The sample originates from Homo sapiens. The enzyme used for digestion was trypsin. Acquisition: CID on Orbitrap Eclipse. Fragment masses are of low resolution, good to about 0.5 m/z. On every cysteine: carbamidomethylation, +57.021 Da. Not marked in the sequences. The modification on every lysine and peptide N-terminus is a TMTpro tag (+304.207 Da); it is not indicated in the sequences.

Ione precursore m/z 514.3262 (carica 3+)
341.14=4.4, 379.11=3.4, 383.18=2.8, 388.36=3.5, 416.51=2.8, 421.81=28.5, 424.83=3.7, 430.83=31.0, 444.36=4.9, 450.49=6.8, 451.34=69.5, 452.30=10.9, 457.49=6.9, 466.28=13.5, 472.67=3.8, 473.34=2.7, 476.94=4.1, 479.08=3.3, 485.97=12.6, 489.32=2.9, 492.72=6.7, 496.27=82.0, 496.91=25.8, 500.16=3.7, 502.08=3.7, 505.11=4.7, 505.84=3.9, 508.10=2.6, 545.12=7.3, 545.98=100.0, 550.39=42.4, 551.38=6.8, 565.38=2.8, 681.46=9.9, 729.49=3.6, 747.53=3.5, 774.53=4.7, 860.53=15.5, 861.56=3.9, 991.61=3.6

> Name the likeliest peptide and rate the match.
EILSLMVK
Assignment confidence: 0.95

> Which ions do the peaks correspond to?
  451.34 y1+
  550.39 y2+
  681.46 y3+
  747.53 b4+
  860.53 b5+
  430.83 b5++
  991.61 b6+
  496.27 b6++
  545.98 b7++
  729.49 b4-H2O+
  421.81 b5-H2O++
  452.30 y1+ M+1
  551.38 y2+ M+1
  861.56 b5+ M+1

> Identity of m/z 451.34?
The annotation at m/z 451.34 is y1+, which stands for the last residue (K), charge 1+.